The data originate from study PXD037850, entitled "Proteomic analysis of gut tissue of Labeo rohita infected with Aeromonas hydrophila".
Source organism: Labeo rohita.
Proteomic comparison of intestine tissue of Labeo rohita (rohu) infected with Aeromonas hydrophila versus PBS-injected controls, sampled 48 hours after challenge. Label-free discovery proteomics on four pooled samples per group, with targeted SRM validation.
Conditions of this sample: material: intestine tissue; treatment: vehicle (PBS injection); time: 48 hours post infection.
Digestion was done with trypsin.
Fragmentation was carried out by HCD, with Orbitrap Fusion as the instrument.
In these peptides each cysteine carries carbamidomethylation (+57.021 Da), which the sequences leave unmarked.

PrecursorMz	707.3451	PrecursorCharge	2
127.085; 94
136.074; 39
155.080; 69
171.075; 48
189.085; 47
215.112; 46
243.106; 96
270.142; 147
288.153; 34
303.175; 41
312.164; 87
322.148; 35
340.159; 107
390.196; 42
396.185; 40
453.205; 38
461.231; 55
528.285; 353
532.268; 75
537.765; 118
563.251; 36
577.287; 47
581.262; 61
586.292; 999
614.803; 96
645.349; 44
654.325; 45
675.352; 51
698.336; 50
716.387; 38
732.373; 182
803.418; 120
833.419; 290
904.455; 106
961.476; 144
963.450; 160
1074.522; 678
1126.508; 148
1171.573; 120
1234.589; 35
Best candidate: GGAGPP[+15.9949]GATGFPGAAGR
Probability correct: 90%
Other possibilities: nothing close
Chemical formula: C60H92N20O20; Theoretical neutral mass: 1412.6797 Da; Intensity explained: 79%; Backbone bonds with an ion: 10 of 16; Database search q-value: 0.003
What each peak is:
127.085; 94 "int GP-CO"
136.074; 39 "?"
155.080; 69 "int GP"
171.075; 48 "int P[+15.9949]G"
189.085; 47 "?"
215.112; 46 "y2-NH3"
243.106; 96 "b4"
270.142; 147 "?"
288.153; 34 "?"
303.175; 41 "y3"
312.164; 87 "a5"
322.148; 35 "b5-H2O"
340.159; 107 "b5"
390.196; 42 "?"
396.185; 40 "?"
453.205; 38 "b6"
461.231; 55 "?"
528.285; 353 "y6"
532.268; 75 "?"
537.765; 118 "y12++"
563.251; 36 "b8-H2O"
577.287; 47 "y13-H2O++"
581.262; 61 "b8"
586.292; 999 "y13++"
614.803; 96 "y14++"
645.349; 44 "?"
654.325; 45 "?"
675.352; 51 "y7"
698.336; 50 "precursor-H2O++"
716.387; 38 "?"
732.373; 182 "y8"
803.418; 120 "?"
833.419; 290 "y9"
904.455; 106 "y10"
961.476; 144 "y11"
963.450; 160 "?"
1074.522; 678 "y12"
1126.508; 148 "?"
1171.573; 120 "y13"
1234.589; 35 "?"